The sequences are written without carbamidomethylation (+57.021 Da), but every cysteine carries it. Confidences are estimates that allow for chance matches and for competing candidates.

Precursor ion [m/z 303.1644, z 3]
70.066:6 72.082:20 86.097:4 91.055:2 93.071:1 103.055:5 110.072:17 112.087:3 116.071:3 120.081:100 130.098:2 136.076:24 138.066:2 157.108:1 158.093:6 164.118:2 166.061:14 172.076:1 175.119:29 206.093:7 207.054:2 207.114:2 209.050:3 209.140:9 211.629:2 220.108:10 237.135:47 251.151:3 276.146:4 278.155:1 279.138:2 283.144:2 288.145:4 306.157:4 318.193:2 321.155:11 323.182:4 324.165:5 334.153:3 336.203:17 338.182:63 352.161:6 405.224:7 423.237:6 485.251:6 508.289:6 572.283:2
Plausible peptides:
- VHVSFYR: 98%
PTMs: none
Molecular formula: C43H62N12O10
Calculated mass: 906.4712 Da
Intensity explained: 79%
Bond coverage: 5 of 6
Precursor neutral mass: 906.471 Da
Stretches of unproven order: V1-H2
Fragment annotation:
- 120.081: immonium F
- 338.182: y2
- 237.135: b2
- 175.119: y1
- 136.076: immonium Y
- 72.082: immonium V
- 110.072: immonium H
- 336.203: b3
- 321.155: y2-NH3
- 209.140: a2
- 405.224: b4-H2O
- 423.237: b4
- 485.251: y3
- 158.093: y1-NH3
- 324.165: HVS internal
- 306.157: HVS-H2O internal
- 112.087: immonium R-NH3
- 572.283: y4
- 318.193: b3-H2O
- 157.108: y1-H2O

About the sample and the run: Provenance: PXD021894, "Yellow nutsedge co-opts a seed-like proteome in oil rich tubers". Conditions of this sample: organism: Cyperus esculentus var. sativus. The digest was prepared with trypsin. Spectra were recorded on Q Exactive HF using HCD fragmentation.